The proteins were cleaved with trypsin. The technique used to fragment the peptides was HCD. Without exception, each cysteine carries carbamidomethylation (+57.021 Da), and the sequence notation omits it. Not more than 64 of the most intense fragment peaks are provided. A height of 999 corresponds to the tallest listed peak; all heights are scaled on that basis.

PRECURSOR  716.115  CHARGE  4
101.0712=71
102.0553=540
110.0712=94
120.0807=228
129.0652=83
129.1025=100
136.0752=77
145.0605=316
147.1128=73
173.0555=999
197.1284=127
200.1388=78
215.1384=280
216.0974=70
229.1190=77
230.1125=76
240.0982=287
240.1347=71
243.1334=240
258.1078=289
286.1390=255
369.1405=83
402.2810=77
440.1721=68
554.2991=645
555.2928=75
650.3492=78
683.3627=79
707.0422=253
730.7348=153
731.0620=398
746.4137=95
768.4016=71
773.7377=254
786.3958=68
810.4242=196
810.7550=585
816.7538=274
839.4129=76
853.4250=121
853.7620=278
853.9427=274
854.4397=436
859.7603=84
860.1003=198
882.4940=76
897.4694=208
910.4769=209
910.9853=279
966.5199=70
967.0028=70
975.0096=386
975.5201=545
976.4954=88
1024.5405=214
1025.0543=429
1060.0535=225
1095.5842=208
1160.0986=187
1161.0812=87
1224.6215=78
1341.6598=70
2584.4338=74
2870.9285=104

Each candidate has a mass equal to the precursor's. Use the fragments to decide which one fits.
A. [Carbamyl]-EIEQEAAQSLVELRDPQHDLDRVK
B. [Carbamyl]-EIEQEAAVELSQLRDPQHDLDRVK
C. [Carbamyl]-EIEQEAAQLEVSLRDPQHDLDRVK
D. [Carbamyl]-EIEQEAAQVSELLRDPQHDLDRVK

Answer: B ([Carbamyl]-EIEQEAAVELSQLRDPQHDLDRVK). Ion types: b and y; matched: 15 for A, 20 for B, 15 for C and 16 for D.

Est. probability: 99%
Interpreted peaks:
147.1128	y1
402.2810	y3
882.4940	y7
554.2991	y9(2+)
746.4137	y12(2+)
810.4242	y13(2+)
853.9427	y14(2+)
910.4769	y15(2+)
975.0096	y16(2+)
650.3492	y16(3+)
1024.5405	y17(2+)
683.3627	y17(3+)
1060.0535	y18(2+)
707.0422	y18(3+)
1095.5842	y19(2+)
730.7348	y19(3+)
1160.0986	y20(2+)
773.7377	y20(3+)
173.0555	b1
286.1390	b2
129.1025	y1-H2O
145.0605	a1
215.1384	internal-IE-CO
216.0974	internal-SQ
229.1190	internal-VE
230.1125	internal-EQ-CO
240.0982	internal-EQ-H2O
243.1334	internal-IE
258.1078	internal-EQ
101.0712	immonium Q
102.0553	immonium E
110.0712	immonium H
854.4397	y14(2+)+i
910.9853	y15(2+)+i